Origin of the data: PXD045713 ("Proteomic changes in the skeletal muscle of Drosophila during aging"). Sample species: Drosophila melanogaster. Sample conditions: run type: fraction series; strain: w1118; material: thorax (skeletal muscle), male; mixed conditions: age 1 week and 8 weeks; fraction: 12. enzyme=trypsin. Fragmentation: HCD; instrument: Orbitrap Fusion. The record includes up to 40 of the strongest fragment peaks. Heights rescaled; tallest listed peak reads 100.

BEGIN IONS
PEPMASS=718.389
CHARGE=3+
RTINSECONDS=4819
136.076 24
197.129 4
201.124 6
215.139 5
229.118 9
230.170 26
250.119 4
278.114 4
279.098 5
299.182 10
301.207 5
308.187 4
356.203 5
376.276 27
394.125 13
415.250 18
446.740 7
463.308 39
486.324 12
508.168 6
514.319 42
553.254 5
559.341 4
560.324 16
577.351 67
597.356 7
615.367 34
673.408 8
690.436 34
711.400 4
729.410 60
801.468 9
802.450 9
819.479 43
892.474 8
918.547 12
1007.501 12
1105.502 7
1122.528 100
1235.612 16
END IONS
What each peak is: 136.076 Y immonium | 201.124 int. VT | 229.118 int. DL | 230.170 cleaved tag | 250.119 int. NY-CO | 278.114 int. NY | 279.098 int. YD | 301.207 b1 | 376.276 y1 | 394.125 int. YDD | 415.250 b2 | 463.308 y2 | 486.324 a3 | 508.168 int. NYDD | 514.319 b3 | 559.341 y3-H2O | 560.324 y3-NH3 | 577.351 y3 | 597.356 b4-H2O | 615.367 b4 | 673.408 y4-NH3 | 690.436 y4 | 711.400 b5-H2O | 729.410 b5 | 801.468 y5-H2O | 802.450 y5-NH3 | 819.479 y5 | 892.474 b6 | 918.547 y6 | 1007.501 b7 | 1105.502 b8-NH3 | 1122.528 b8 | 1235.612 b9
ID: (tmt)-ANVTNYDDLVELNSK(tmt) (99%)
PTMs: a TMT 6/10/11-plex tag on the N-terminus and a TMT 6/10/11-plex tag on K15
Calculated monoisotopic mass: 2152.1418 Da
Explained intensity: 94%
Bonds covered: 14 of 14
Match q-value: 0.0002
Protein's organism: Drosophila melanogaster
Precursor neutral mass: 2152.145 Da